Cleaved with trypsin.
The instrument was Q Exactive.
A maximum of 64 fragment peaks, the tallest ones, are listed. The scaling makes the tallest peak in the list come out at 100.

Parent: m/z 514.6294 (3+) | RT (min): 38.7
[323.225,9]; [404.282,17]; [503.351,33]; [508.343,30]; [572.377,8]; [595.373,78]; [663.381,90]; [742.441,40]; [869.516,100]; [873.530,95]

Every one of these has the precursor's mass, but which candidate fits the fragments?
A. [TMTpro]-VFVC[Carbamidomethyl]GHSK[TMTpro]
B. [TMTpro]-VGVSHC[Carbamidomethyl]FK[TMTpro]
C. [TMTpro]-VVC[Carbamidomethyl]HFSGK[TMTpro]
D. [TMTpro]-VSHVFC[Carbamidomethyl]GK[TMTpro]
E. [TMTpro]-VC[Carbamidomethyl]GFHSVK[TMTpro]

Candidate C, [TMTpro]-VVC[Carbamidomethyl]HFSGK[TMTpro].

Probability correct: 0.99
Fragment ions: 508.343 [y2], 595.373 [y3], 742.441 [y4], 404.282 [b1], 503.351 [b2], 663.381 [b3]